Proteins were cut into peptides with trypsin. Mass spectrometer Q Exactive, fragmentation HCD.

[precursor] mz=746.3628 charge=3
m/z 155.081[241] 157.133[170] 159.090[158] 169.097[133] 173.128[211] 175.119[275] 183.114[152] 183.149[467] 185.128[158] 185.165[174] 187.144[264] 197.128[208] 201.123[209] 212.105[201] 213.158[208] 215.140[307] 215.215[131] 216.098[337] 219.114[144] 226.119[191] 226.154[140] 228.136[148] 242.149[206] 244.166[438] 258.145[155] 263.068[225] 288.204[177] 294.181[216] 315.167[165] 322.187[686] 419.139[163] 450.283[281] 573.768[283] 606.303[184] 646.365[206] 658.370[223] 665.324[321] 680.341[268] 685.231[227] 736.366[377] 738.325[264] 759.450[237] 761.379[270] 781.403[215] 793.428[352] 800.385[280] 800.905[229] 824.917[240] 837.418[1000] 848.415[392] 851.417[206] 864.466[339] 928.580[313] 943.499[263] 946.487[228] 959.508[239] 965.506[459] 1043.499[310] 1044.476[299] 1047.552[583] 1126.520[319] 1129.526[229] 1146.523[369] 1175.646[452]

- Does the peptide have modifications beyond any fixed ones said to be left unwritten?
  Yes, it carries oxidation on M5 and oxidation on M9.

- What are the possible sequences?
    KLTYM[+15.9949]QFDM[+15.9949]PLTAIDDFR, 99%

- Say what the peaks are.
  175.119: y1 | 219.114: y3²⁺ | 322.187: y2 | 665.324: y5 | 736.366: y6 | 781.403: b6 | 837.418: y7 | 864.466: b7-CH4SO | 1043.499: b8 | 1047.552: y9